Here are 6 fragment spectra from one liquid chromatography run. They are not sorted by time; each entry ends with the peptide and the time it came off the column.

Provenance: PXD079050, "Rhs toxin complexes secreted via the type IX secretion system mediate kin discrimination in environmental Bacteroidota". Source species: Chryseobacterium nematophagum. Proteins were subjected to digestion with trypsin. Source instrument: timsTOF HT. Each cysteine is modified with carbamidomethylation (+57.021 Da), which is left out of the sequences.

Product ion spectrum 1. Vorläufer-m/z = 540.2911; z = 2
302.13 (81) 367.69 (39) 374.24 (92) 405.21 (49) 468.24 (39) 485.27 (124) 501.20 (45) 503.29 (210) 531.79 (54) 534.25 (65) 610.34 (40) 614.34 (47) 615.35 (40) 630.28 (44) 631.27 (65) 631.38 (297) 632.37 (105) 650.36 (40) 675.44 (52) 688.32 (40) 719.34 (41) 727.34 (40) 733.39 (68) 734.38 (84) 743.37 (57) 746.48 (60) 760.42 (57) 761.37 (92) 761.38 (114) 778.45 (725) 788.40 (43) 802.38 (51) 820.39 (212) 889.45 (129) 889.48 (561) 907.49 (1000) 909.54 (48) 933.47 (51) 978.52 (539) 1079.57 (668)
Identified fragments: 374.24 (y3 +NIK), 503.29 (y4 +E), 631.38 (y5 +K), 778.45 (y6 +F), 907.49 (y7 +E), 978.52 (y8 +A), 302.13 (b3 +TAE), 820.39 (b7), 933.47 (b8 +I), 485.27 (y4-H2O), 889.48 (y7-H2O), 688.32 (b6-H2O), 802.38 (b7-H2O), 1079.57 (prec), 405.21 (internal-EFK), 534.25 (internal-EFKE)
Candidate peptides:
- TAEFKENIK - firm
Retention time: 21.0 min

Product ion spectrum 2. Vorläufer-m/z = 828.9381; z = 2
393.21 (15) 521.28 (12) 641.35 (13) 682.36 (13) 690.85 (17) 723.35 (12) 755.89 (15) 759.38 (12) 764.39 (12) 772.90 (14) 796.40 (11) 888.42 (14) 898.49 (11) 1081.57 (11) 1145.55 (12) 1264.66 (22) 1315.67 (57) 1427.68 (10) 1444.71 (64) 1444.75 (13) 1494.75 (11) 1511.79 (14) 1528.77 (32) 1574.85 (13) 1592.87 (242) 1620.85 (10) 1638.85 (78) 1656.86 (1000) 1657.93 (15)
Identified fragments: 393.21 (y3 +VM[Oxidation]K), 521.28 (y4 +Q), 759.38 (y6 +TH), 888.42 (y7 +E), 1145.55 (y9 +EK), 1315.67 (y11 +GI), 1444.71 (y12 +E), 641.35 (b6), 898.49 (b8 +KE), 1264.66 (b11 +THQ), 682.36 (b12 2+ +V), 755.89 (b13 2+ +M[Oxidation]), 1081.57 (y9-CH4SO), 1427.68 (y12-NH3), 1656.86 (prec)
Candidate peptides:
- LVEGIEKETHQVM[Oxidation]K - firm
Retention time: 24.9 min

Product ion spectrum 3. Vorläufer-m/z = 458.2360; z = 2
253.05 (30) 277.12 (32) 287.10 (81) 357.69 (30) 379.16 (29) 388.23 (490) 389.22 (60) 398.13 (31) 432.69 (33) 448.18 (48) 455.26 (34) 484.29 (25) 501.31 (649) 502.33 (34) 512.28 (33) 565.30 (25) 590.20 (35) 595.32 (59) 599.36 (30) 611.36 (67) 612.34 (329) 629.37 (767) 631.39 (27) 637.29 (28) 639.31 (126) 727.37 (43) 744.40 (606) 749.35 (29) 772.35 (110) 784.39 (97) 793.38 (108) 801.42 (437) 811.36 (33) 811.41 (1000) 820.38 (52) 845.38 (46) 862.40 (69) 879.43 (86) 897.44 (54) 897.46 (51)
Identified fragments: 388.23 (y3 +NVR), 501.31 (y4 +L), 629.37 (y5 +Q), 744.40 (y6 +D), 801.42 (y7 +G), 287.10 (b3 +NGD), 484.29 (y4-NH3), 612.34 (y5-NH3), 727.37 (y6-NH3), 784.39 (y7-NH3), 398.13 (b4-NH3)
Candidate peptides:
- NGDQLNVR - firm
Retention time: 20.5 min

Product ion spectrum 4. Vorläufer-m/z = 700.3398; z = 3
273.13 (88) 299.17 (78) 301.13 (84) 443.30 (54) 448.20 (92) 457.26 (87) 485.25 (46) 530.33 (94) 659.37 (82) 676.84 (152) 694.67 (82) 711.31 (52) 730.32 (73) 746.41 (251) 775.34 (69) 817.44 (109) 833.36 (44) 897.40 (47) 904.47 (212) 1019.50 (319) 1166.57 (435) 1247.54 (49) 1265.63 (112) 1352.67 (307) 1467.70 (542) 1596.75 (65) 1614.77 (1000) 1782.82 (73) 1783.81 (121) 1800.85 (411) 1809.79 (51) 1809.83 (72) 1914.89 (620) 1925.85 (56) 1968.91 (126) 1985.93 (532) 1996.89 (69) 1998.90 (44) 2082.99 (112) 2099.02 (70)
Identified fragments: 443.30 (y4), 530.33 (y5 +S), 659.37 (y6 +E), 746.41 (y7 +S), 817.44 (y8 +A), 904.47 (y9 +S), 1019.50 (y10 +D), 1166.57 (y11 +F), 1265.63 (y12 +V), 1352.67 (y13 +S), 676.84 (y13 2+), 1467.70 (y14 +D), 1614.77 (y15 +F), 1800.85 (y16 +W), 1914.89 (y17 +N), 1985.93 (y18 +A), 299.17 (b3 +IAN), 485.25 (b4 +W), 1596.75 (y15-H2O), 1782.82 (y16-H2O), 1783.81 (y16-NH3), 1968.91 (y18-NH3), 730.32 (b6-NH3), 457.26 (a4), 694.67 (prec-NH3 3+), 2099.02 (prec), 273.13 (internal-NW-CO), 301.13 (internal-NW), 448.20 (internal-NWF)
Candidate peptides:
- IANWFDSVFDSASESKAPK - firm
Retention time: 50.4 min

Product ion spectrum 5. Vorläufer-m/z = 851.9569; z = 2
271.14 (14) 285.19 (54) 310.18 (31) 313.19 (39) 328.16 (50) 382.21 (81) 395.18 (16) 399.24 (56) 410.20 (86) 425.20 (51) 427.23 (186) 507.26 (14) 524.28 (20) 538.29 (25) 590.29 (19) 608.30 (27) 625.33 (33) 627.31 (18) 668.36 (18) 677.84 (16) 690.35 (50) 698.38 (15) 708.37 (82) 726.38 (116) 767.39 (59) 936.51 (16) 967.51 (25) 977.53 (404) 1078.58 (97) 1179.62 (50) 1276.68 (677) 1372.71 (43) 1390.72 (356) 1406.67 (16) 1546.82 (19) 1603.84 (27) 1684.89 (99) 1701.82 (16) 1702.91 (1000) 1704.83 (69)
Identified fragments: 310.18 (y2 +YK), 425.20 (y3 +D), 538.29 (y4 +I), 767.39 (y6 +QT), 977.53 (y8 +PI), 1078.58 (y9 +T), 1179.62 (y10 +T), 1276.68 (y11 +P), 1390.72 (y12 +N), 1546.82 (y14 +GV), 1603.84 (y15 +G), 313.19 (b4), 427.23 (b5 +N), 524.28 (b6 +P), 625.33 (b7 +T), 726.38 (b8 +T), 936.51 (b10 +PI), 1372.71 (y12-H2O), 410.20 (b5-NH3), 507.26 (b6-NH3), 608.30 (b7-NH3), 708.37 (b8-H2O), 285.19 (a4), 399.24 (a5), 698.38 (a8), 1702.91 (prec), 271.14 (internal-GVN), 328.16 (internal-GGVN), 668.36 (internal-PIQTID)
Candidate peptides:
- VGGVNPTTPIQTIDYK - firm
Retention time: 38.9 min

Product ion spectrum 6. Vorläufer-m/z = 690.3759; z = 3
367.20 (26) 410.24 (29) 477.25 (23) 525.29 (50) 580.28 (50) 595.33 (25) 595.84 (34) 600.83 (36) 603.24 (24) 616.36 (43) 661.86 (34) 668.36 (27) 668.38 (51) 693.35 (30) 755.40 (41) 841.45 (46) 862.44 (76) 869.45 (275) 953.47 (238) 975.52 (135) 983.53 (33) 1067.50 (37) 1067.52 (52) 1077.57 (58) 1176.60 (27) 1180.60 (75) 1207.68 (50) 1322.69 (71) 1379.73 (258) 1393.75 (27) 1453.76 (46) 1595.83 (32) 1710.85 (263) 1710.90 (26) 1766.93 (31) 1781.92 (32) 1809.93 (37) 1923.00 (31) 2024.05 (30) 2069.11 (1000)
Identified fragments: 616.36 (y6), 862.44 (y8 +DM), 975.52 (y9 +L), 600.83 (y11 2+ +PK), 668.38 (b6), 755.40 (b7 +S), 869.45 (b8 +N), 1207.68 (b11 +PKL), 1322.69 (b12 +D), 661.86 (b12 2+), 1453.76 (b13 +M), 1595.83 (b15 +AA), 1710.85 (b16 +D), 1809.93 (b17 +V), 1923.00 (b18 +I), 1766.93 (y16-NH3), 1077.57 (b10-NH3), 595.33 (b11-H2O 2+), 595.84 (b11-NH3 2+), 953.47 (b18-NH3 2+), 1781.92 (a17), 2069.11 (prec)
Candidate peptides:
- ATIRPESNPKLDMAADVIK - firm
Retention time: 34.6 min